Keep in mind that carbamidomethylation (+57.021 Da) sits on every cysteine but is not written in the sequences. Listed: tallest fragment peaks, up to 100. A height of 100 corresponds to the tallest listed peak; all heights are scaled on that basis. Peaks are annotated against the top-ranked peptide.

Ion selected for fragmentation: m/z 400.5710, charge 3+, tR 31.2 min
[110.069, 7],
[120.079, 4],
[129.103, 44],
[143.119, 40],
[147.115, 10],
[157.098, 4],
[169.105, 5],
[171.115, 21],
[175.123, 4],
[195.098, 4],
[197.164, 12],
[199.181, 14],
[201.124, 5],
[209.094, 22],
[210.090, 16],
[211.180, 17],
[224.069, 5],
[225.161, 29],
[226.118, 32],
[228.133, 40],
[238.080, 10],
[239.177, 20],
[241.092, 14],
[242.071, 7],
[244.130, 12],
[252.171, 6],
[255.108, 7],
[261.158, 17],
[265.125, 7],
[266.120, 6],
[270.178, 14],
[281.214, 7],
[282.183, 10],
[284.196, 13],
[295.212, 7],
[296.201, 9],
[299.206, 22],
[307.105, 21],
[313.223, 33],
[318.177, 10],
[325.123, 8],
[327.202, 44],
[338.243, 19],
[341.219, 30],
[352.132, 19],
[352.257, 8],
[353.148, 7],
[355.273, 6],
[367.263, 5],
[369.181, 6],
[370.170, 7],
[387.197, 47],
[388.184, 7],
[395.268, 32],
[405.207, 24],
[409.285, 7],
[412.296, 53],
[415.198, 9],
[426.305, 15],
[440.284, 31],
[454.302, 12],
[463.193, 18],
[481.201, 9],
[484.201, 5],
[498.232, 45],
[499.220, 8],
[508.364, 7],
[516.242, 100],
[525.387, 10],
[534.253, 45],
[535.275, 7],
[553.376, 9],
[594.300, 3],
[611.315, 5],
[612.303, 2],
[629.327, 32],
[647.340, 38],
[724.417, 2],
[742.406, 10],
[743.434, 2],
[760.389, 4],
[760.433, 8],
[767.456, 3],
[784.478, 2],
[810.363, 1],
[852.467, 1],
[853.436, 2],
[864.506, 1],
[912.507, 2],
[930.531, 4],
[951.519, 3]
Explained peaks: y1 = 147.115; y2 = 261.158; y3 = 318.177; y4 = 405.207; y5 = 534.253; y6 = 647.340; y7 = 760.433; y9 = 930.531; b2 = 157.098; b3 = 270.178; b4 = 327.202; b5 = 440.284; b6 = 553.376; y2-NH3 = 244.130; y4-H2O = 387.197; y4-NH3 = 388.184; y5-H2O = 516.242; y6-H2O = 629.327; y7-H2O = 742.406; y9-H2O = 912.507; b3-H2O = 252.171; b9-H2O = 864.506; a2 = 129.103; a5 = 412.296; GLG internal = 228.133; LGI internal = 284.196; GLGI internal = 341.219
Potential peptides: {"VGLGILIESGNK": "confident"}
PTMs: none
Elemental formula: C53H94N14O17
Intensity explained: 48%
Cleavages seen: 10 of 11
Order not fixed by the main ion series: V1-G2

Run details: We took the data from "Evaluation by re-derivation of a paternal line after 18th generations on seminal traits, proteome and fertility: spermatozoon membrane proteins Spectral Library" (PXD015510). The sample derives from Oryctolagus cuniculus cuniculus. The sample: strain: paternal line R; material: spermatozoa. Protease: trypsin. Source instrument: TripleTOF 5600.